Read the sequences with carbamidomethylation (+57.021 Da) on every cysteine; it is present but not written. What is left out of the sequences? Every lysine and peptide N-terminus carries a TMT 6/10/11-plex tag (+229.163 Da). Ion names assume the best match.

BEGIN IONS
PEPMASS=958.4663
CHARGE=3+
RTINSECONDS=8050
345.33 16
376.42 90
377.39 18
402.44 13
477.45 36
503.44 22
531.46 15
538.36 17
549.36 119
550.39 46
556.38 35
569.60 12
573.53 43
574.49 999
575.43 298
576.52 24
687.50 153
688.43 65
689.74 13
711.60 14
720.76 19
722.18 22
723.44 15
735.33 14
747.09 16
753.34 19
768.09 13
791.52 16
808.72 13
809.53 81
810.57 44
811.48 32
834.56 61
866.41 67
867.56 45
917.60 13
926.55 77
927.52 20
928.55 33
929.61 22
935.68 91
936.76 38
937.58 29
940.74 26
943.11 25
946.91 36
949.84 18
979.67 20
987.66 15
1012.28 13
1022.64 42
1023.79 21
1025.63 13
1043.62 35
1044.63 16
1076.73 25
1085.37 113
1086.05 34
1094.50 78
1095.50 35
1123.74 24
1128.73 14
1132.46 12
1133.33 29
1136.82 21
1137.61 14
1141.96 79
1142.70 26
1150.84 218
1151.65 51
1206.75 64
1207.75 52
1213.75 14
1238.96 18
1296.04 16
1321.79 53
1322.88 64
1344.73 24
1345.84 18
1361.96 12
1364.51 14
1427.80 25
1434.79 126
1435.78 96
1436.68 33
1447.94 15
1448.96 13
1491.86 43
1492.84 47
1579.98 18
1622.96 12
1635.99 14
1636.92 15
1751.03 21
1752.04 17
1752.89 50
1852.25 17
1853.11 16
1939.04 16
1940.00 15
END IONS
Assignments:
| m/z | ion |
|---|---|
| 376.42 | y1 +K |
| 477.45 | y2 +T |
| 574.49 | y3 +P |
| 687.50 | y4 +I |
| 935.68 | y6 +TM(+15.99) |
| 1022.64 | y7 +S |
| 1123.74 | y8 +T |
| 549.36 | b3 +N(+0.98)GF |
| 809.53 | b5 +PY |
| 1043.62 | b7 +FS |
| 1206.75 | b8 +Y |
| 1321.79 | b9 +D |
| 1434.79 | b10 +L |
| 1491.86 | b11 +G |
| 1751.03 | b14 +SGD |
| 926.55 | b15²⁺ +T |
| 1150.84 | b19²⁺ |
| 556.38 | y3-H2O |
| 1085.37 | b18-H2O²⁺ |
| 928.55 | a6 |
| 377.39 | y1 isotope |
| 550.39 | b3 isotope |
| 575.43 | y3 isotope |
| 688.43 | y4 isotope |
| 810.57 | b5 isotope |
| 936.76 | y6 isotope |
| 1023.79 | y7 isotope |
| 1044.63 | b7 isotope |
| 1207.75 | b8 isotope |
| 1435.78 | b10 isotope |
| 1492.84 | b11 isotope |
| 1752.04 | b14 isotope |
Rank 1: N(+0.98)GFPYFSYDLGSGDTSTM(+15.99)IPTK
P(correct): 0.98
PTMs: deamidation on N1 and oxidation on M18 | Chemical formula: C124[13C]8H195N25[15N]2O42S | Theoretical neutral mass: 2872.3883 Da | Error: -3.9 ppm | Cleavages seen: 14 of 21 | From protein: Laminin subunit alpha-2 (Lama2, Q60675) | Position in protein: 2816-2837 | Taxon: Mus musculus | Measured neutral mass: 2872.377 Da

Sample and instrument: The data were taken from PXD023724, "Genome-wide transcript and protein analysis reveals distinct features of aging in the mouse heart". Sample source (organism): Mus musculus. Sample details: strain: Diversity Outbred; material: heart; mixed in run: 10 mice of ages 6, 12 and 18 months, both sexes. The peptides come from proteins digested with trypsin. MS/MS on Orbitrap Fusion, fragmentation by CID. Low-resolution MS/MS; allow 0.5 m/z on fragment masses.